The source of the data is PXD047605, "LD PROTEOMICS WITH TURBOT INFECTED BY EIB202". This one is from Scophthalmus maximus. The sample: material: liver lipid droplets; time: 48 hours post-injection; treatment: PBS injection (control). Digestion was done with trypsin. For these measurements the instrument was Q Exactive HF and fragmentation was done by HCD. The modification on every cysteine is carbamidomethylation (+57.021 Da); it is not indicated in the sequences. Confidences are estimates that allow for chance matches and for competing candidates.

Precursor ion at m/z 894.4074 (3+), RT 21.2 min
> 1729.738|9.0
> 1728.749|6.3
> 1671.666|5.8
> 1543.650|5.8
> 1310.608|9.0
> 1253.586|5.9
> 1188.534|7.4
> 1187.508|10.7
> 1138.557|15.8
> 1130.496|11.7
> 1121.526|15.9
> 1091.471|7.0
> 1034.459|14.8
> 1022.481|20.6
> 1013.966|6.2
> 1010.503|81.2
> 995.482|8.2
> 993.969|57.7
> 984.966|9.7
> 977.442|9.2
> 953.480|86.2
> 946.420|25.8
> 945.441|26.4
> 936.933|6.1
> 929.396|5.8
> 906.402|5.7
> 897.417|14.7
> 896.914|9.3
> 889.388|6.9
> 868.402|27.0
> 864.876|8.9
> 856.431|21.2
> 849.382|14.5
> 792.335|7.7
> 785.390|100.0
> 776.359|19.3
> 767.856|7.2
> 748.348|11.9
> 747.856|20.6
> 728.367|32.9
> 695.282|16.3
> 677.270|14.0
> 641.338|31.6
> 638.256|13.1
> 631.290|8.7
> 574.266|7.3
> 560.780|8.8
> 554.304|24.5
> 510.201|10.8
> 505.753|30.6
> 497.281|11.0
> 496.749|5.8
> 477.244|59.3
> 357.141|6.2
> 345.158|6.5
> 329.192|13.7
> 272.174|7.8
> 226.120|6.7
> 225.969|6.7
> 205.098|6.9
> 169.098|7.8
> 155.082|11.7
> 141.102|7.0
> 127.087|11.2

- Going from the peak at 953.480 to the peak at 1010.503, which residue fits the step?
  The step is 57.023; glycine (G) has residue mass 57.021 and matches it.

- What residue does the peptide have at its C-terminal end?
  Arginine (R)

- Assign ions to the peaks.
  int GP-CO at 127.087; int PA-CO at 141.102; int GP at 155.082; int PA at 169.098; b2 at 205.098; int GPA at 226.120; y2 at 272.174; y3 at 329.192; b4-H2O at 345.158; int PSGD at 357.141; y11 2+ at 477.244; y12-H2O 2+ at 496.749; y5 at 497.281; y12 2+ at 505.753; b5 at 510.201; y6 at 554.304; y13-H2O 2+ at 560.780; b6-CH4SO at 574.266; b6 at 638.256; y7 at 641.338; b7-H2O at 677.270; b7 at 695.282; y8 at 728.367; y17 2+ at 747.856; y18-NH3 2+ at 767.856; y18 2+ at 776.359; y9 at 785.390; b8 at 792.335; y10 at 856.431; y20 2+ at 868.402; b9 at 889.388; y21 2+ at 896.914; y21 2+ 13C at 897.417; y22-NH3 2+ at 936.933; y22 2+ at 945.441; b10 at 946.420; y11 at 953.480; y23-H2O 2+ at 984.966; y23 2+ at 993.969; y12 at 1010.503; y24-NH3 2+ at 1013.966; y24 2+ at 1022.481; y13-NH3 at 1121.526; b12 at 1130.496; y13 at 1138.557; b13 at 1187.508; y27 2+ at 1188.534; y14 at 1253.586; y15 at 1310.608; b17 at 1543.650; b19 at 1728.749; b19 13C at 1729.738

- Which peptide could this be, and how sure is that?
  GFTGM(+15.99)QGPPGPSGPSGDQGPAGSSGPAGPR (0.99)

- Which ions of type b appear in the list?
  b2, b5, b6, b7, b8, b9, b10, b12, b13, b17 and b19.